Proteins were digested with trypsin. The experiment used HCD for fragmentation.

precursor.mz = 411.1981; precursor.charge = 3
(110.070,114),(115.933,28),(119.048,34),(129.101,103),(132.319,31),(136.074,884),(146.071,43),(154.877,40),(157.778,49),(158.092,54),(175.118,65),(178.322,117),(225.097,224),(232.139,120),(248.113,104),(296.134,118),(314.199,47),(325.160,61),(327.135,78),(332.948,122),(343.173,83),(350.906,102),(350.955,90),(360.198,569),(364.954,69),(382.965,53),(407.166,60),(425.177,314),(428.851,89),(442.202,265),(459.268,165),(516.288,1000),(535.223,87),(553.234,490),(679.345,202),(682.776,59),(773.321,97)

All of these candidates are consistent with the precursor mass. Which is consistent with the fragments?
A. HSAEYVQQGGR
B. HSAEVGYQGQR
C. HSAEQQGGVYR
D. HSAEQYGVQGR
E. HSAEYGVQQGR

Pick D, HSAEQYGVQGR. The b and y ions that match come to 5 for A, 5 for B, 6 for C, 11 for D and 6 for E.

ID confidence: confident
Assigned peaks: 516.288: y5 | 136.074: Y immonium | 360.198: y3 | 553.234: b5 | 425.177: b4 | 225.097: b2 | 679.345: y6 | 459.268: y4 | 232.139: y2 | 296.134: b3 | 110.070: H immonium | 773.321: b7 | 535.223: b5-H2O | 343.173: y3-NH3 | 175.118: y1 | 407.166: b4-H2O | 158.092: y1-NH3